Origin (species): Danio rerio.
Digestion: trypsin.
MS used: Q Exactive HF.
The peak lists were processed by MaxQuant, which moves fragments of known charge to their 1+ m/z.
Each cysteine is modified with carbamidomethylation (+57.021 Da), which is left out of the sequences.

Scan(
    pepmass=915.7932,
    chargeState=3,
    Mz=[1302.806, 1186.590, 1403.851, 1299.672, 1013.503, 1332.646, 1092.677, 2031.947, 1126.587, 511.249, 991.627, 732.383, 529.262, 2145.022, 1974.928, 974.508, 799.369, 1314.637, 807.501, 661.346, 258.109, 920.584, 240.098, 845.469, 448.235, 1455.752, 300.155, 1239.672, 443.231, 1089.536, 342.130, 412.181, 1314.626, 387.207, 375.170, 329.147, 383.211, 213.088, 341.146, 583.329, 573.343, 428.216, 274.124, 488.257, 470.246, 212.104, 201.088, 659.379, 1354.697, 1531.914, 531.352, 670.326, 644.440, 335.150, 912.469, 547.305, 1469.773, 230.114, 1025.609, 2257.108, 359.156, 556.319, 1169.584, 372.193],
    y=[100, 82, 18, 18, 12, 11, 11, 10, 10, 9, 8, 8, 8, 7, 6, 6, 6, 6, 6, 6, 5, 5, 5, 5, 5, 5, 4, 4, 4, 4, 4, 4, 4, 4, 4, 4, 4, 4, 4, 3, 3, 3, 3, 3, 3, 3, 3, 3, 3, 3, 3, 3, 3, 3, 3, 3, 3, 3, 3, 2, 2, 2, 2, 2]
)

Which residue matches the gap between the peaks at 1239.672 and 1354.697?
The peaks are 115.025 apart, matching aspartate (D) with residue mass 115.027.

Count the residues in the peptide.
Peptide length = 24 residues.

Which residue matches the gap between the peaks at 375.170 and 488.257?
A difference of 113.087 is observed; it matches leucine or isoleucine (L/I), residue mass 113.084.

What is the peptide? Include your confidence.
#1 TICLLLGPDFCTDIITIETADHAR (99%)

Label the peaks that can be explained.
375.170 [b3], 470.246 [b4-H2O], 488.257 [b4], 583.329 [b5-H2O], 670.326 [y6], 799.369 [y7], 1013.503 [y9], 1126.587 [y10], 1239.672 [y11], 1354.697 [y12], 1455.752 [y13], 1974.928 [y17], 2031.947 [y18], 2145.022 [y19]

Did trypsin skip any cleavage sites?
Missed sites: 0.

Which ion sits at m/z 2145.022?
The peak at m/z 2145.022 is y19: the last 19 residues (LGPDFCTDIITIETADHAR), charge 1+.

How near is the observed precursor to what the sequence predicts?
The m/z calculates to 915.7911, so the error is +2.3 ppm.

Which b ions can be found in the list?
b3 and b4.